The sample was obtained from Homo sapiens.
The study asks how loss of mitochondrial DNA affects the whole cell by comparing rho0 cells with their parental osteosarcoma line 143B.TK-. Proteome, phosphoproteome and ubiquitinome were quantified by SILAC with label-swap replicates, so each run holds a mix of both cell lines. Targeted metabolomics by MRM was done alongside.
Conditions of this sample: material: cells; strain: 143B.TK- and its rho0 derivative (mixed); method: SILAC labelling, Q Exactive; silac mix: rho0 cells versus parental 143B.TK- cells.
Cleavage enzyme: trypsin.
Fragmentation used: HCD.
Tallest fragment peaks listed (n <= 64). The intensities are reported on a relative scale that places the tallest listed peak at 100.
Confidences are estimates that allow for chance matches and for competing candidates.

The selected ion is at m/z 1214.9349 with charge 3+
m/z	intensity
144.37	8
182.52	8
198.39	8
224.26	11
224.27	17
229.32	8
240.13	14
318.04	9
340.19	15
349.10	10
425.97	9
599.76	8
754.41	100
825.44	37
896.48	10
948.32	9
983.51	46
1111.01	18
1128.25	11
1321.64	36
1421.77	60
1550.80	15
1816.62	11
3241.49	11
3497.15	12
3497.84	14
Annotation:
| m/z | ion |
|---|---|
| 754.41 | y7 |
| 825.44 | y8 +A |
| 896.48 | y9 +A |
| 983.51 | y10 +S |
| 1421.77 | y14 |
| 1550.80 | y15 +E |
| 1321.64 | b11 |
| 1111.01 | b19^2 |
| 240.13 | b2-H2O |
| 340.19 | int(ELP) |
Proposed sequence: EKPGTFYQQELPESNLTEEPLEVSAAPGPVEQK via the M+1 peak (uncertain, 60%)